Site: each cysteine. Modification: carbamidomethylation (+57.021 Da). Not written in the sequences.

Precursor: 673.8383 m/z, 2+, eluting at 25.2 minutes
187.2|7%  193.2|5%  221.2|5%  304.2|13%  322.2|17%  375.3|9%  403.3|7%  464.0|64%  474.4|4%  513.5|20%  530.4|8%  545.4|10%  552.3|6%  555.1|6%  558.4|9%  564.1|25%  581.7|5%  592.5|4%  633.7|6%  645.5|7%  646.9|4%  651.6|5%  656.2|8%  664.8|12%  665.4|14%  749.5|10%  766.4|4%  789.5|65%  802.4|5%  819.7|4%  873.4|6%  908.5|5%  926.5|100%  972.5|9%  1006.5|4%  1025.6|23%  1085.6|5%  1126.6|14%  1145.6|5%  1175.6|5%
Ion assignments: a2 = 193.2, b2 = 221.2, b3-H2O = 304.2, b3 = 322.2, y3 = 375.3, b4-H2O = 403.3, y8^2 = 464.0, y4 = 474.4, y9^2 = 513.5, a5 = 530.4, y5 = 545.4, b5 = 558.4, y10^2 = 564.1, y11^2 = 645.5, parent-H2O^2 = 664.8, y7 = 789.5, b7 = 802.4, b8 = 873.4, y8-H2O = 908.5, y8 = 926.5, b9 = 972.5, y9 = 1025.6, b10 = 1085.6, y10 = 1126.6
Potential peptides: {"GYTVHDEAVISR": "99%"}
Modifications: none | Observed mass: 1345.662 Da

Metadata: Conditions of this sample: run type: fraction series; organism: Candidatus Nanohaloarchaeum antarcticus with Halorubrum lacusprofundi (enrichment co-culture); material: cells (whole cell protein extract); extract: SDS-PAGE gel slice, in-gel trypsin digest; fraction: gel slice 52-95 kDa. Protease: trypsin. The instrument was Orbitrap Fusion Lumos. Fragment tolerance: 0.5 m/z.